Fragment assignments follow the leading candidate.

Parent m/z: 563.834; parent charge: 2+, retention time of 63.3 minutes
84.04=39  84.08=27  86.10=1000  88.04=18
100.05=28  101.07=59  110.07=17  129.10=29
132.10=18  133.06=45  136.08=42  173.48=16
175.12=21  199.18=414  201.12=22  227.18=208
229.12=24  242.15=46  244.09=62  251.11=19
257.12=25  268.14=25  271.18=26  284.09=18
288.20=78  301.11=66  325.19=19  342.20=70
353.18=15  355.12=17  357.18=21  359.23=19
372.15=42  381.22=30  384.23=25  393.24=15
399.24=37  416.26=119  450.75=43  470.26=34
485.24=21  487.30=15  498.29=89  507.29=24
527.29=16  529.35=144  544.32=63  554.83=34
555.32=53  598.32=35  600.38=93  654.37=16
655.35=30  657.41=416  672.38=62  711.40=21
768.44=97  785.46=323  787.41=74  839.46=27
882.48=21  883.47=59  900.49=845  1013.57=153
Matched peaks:
y1+ +L: 132.10
y2+ +R: 288.20
y3+ +Q: 416.26
y4+ +L: 529.35
y5+ +A: 600.38
y6+ +G: 657.41
y7+ +Q: 785.46
y7++: 393.24
y8+ +D: 900.49
y8++: 450.75
y9+ +L: 1013.57
y9++: 507.29
b2+ +IL: 227.18
b3+ +D: 342.20
b4+ +Q: 470.26
b5+ +G: 527.29
b6+ +A: 598.32
b7+ +L: 711.40
b8+ +Q: 839.46
b9++ +R: 498.29
y2-NH3+: 271.18
y3-NH3+: 399.24
y7-NH3+: 768.44
y8-H2O+: 882.48
y8-NH3+: 883.47
a2+: 199.18
precursor-H2O++: 554.83
precursor-NH3++: 555.32
internal LD-CO: 201.12
internal LD: 229.12
internal LQ: 242.15
internal DQ: 244.09
internal QGA: 257.12
internal DQG: 301.11
internal LDQ: 357.18
internal DQGA: 372.15
imm Q-NH3: 84.04
imm L/I: 86.10
imm D: 88.04
imm Q: 101.07
Sequence: ILDQGALQRL
Assignment confidence: 99%
Mods: none
Chemical formula: C49H87N15O15
Calculated monoisotopic mass: 1125.6506 Da
Share of listed intensity explained: 88%
Protein: UDP-glucose 4-epimerase (GALE, Q14376)
Taxon: Homo sapiens
Precursor neutral mass: 1125.653 Da
Residues whose order the peaks leave open: none

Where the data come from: Sampled organism(s): Homo sapiens. Conditions of this sample: run type: fraction series; strain: SK-N-MC expressing HLA-A*02:01; material: cells; health: Ewing sarcoma; treatment: interferon gamma; dose: 100 IU/mL; time: 24 h; extract: HLA class I peptides (bb7.2 immunoprecipitation); fraction: 1. The spectra come from peptides that were not subjected to protease digestion. The peptide ions were fragmented by HCD; the mass spectrometer was Orbitrap Fusion.